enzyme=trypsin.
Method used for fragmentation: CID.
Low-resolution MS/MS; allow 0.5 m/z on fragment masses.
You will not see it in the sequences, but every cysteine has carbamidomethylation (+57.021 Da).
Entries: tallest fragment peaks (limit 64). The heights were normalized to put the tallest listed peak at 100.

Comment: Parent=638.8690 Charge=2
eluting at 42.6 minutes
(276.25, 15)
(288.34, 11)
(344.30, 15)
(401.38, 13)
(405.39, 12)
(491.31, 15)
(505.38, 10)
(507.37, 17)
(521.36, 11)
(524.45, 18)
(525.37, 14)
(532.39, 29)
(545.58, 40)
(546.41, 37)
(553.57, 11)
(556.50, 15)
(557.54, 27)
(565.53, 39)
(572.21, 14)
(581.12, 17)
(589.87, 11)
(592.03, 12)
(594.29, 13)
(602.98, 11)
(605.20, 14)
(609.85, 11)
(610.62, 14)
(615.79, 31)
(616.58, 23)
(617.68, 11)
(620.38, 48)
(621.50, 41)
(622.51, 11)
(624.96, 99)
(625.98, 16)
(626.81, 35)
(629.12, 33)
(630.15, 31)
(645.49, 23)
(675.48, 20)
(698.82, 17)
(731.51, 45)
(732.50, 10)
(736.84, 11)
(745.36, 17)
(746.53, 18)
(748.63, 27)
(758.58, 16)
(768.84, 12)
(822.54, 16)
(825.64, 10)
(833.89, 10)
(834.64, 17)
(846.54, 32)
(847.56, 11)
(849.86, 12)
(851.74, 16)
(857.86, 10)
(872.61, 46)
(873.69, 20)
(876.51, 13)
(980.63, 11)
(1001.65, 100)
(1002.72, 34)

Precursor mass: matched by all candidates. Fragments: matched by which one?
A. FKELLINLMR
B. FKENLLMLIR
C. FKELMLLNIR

The peptide is FKENLLMLIR (B). Matching the b and y ions to the spectrum gives 5 for A, 12 for B and 6 for C.

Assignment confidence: 0.99
Assigned peaks: y2 288.34, y3 401.38, y4 532.39, y5 645.49, y6 758.58, y7 872.61, y8 1001.65, y9²⁺ 565.53, b2 276.25, b3 405.39, b6 745.36, b7 876.51, a4 491.31, y7 iso1 873.69, y8 iso1 1002.72